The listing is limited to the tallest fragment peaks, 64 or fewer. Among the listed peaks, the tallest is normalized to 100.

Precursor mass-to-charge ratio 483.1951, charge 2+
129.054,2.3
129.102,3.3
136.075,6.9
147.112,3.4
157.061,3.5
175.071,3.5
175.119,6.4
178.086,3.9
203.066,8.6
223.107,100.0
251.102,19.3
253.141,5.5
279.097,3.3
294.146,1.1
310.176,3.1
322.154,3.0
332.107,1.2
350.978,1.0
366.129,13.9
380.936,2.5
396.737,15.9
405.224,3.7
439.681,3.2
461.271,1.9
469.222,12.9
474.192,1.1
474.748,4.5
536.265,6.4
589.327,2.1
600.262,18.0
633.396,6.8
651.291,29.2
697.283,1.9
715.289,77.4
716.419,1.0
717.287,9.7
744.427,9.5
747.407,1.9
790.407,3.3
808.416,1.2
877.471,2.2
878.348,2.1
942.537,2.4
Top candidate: SYDMFM(ox)R
Est. probability: 0.99
Modified residues: oxidation on M6; Molecular formula: C41H60N10O13S2; Calculated monoisotopic mass: 964.3783 Da; Mass error: -2.7 ppm; Explained intensity: 75%; Bonds covered: 6 of 6; Stretches of unproven order: none
Assignments: 175.119 y1, 322.154 y2, 469.222 y3, 600.262 y4, 715.289 y5, 878.348 y6, 439.681 y6 2+, 251.102 b2, 366.129 b3, 405.224 y3-CH4SO, 536.265 y4-CH4SO, 651.291 y5-CH4SO, 697.283 y5-H2O, 223.107 a2, 474.192 p-H2O 2+, 279.097 YD internal, 136.075 imm(Y)

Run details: The analysed material came from Homo sapiens. Ion dissociation was performed by HCD.